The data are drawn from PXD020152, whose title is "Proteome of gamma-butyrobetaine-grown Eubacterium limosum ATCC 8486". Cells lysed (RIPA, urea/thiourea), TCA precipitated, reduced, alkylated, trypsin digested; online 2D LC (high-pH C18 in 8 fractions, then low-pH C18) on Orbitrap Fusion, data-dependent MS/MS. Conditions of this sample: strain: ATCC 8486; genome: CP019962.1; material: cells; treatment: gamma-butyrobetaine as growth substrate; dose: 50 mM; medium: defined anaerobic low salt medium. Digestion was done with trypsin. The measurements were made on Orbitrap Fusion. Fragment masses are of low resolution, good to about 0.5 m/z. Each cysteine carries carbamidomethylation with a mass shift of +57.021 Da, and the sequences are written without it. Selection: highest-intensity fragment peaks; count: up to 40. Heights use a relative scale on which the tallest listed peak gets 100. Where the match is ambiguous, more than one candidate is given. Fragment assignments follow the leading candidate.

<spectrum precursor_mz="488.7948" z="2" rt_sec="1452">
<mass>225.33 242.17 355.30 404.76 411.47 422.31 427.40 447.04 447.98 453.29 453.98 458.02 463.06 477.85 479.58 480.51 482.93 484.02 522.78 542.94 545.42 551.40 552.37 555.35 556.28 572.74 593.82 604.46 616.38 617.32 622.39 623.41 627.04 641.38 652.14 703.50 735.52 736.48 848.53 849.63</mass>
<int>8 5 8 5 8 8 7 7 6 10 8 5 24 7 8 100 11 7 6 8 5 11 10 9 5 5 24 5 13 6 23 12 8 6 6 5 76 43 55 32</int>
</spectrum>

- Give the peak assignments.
  b2-NH3 = 225.33; b2 = 242.17; b3 = 355.30; y4 = 422.31; y5 = 551.40; b5 = 555.35; y6-H2O = 604.46; y6 = 622.39; y6 iso1 = 623.41; y7 = 735.52; y7 iso1 = 736.48; y8 = 848.53; y8 iso1 = 849.63

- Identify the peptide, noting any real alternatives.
  KLIAEFAGK
P(correct): 99%

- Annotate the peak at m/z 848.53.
  The peak at m/z 848.53 is y8: the last 8 residues (LIAEFAGK), charge 1+.

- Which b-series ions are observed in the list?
  b2, b3 and b5.